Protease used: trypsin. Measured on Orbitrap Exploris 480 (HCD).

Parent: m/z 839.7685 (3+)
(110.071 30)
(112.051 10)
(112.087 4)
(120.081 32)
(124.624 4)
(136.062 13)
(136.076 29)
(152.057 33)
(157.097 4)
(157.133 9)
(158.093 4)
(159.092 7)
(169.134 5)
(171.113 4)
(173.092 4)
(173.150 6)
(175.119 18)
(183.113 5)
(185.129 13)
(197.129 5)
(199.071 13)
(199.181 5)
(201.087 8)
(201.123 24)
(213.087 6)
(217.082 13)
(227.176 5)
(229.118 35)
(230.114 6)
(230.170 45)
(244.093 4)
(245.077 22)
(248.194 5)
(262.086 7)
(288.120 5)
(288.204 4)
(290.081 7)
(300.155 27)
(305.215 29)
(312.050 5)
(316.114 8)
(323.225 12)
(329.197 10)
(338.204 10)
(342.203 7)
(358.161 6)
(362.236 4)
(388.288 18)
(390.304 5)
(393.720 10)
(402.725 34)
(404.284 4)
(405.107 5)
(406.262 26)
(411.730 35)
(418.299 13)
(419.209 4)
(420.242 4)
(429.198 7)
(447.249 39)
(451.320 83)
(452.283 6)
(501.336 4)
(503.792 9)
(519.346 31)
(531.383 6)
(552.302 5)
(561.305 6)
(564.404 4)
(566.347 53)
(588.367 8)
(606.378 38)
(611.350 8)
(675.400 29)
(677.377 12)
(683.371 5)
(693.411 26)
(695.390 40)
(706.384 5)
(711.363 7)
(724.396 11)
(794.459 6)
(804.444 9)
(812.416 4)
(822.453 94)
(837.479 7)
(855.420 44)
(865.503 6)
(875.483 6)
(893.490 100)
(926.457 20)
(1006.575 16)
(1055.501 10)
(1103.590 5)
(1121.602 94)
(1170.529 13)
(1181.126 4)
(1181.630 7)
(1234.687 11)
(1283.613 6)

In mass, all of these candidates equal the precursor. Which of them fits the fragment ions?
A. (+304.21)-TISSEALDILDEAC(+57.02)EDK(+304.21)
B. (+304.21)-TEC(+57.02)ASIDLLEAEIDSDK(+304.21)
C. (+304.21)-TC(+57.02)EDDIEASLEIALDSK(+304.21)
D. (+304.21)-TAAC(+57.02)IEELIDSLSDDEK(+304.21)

(A)

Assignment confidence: 0.99
Assignments:
| m/z | ion |
|---|---|
| 157.133 | int AL-CO |
| 173.092 | int EA-CO |
| 183.113 | int IS-H2O |
| 185.129 | int AL |
| 199.071 | int SE-H2O |
| 199.181 | int IL-CO |
| 201.087 | int EA |
| 201.123 | int IS |
| 217.082 | int SE |
| 227.176 | int IL |
| 229.118 | int LD |
| 245.077 | int DE |
| 262.086 | int C(+57.02)E-CO |
| 288.120 | int SEA |
| 290.081 | int C(+57.02)E |
| 300.155 | int ALD |
| 305.215 | whole tag |
| 316.114 | int DEA |
| 342.203 | int LDI |
| 358.161 | int LDE |
| 405.107 | int C(+57.02)ED |
| 406.262 | b1 |
| 419.209 | y4-H2O++ |
| 429.198 | int EALD |
| 451.320 | y1 |
| 501.336 | b2-H2O |
| 519.346 | b2 |
| 566.347 | y2 |
| 588.367 | b3-H2O |
| 606.378 | b3 |
| 675.400 | b4-H2O |
| 677.377 | y3-H2O |
| 693.411 | b4 |
| 695.390 | y3 |
| 794.459 | a5 |
| 804.444 | b5-H2O |
| 822.453 | b5 |
| 855.420 | y4 |
| 875.483 | b6-H2O |
| 893.490 | b6 |
| 926.457 | y5 |
| 1006.575 | b7 |
| 1055.501 | y6 |
| 1103.590 | b8-H2O |
| 1121.602 | b8 |
| 1170.529 | y7 |
| 1234.687 | b9 |
| 1283.613 | y8 |